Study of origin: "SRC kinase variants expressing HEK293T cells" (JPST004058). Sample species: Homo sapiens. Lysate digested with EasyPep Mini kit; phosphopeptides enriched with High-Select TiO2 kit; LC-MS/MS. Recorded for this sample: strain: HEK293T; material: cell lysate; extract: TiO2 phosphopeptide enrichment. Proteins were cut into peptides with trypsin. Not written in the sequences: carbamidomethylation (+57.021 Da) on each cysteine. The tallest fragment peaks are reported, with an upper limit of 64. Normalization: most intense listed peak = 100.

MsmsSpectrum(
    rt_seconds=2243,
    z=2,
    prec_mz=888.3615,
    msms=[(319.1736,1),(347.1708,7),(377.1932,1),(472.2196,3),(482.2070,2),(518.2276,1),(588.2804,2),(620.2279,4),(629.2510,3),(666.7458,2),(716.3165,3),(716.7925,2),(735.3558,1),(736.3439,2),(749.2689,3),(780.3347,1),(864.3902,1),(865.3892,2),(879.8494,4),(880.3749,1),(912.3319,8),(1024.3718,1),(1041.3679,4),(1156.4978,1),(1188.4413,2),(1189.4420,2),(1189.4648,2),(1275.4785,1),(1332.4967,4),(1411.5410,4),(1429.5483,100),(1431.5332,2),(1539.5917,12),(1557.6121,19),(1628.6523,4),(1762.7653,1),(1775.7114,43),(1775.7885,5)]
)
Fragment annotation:
319.1736	a3
347.1708	b3
377.1932	y3
518.2276	internal PGSFE
588.2804	b6
620.2279	y4
666.7458	y10^2+
735.3558	b7
749.2689	y5
864.3902	b8
879.8494	p-17^2+
912.3319	y6
1041.3679	y7
1156.4978	b10
1188.4413	y8
1189.4420	y8 iso1
1275.4785	y9
1332.4967	y10
1411.5410	y11-18
1429.5483	y11
1539.5917	y12-18
1557.6121	y12
1628.6523	y13
1775.7114	p
Rank 1: FAQPGSFEYEY(+79.97)AMR
How sure: 0.99
Modified residues: phosphorylation on Y11
Molecular formula: C78H107N18O26PS
Bond coverage: 11 of 13
From protein: Non-POU domain-containing octamer-binding protein (NONO, Q15233)
Observed mass: 1774.708 Da
Residues whose order the peaks leave open: A12-R14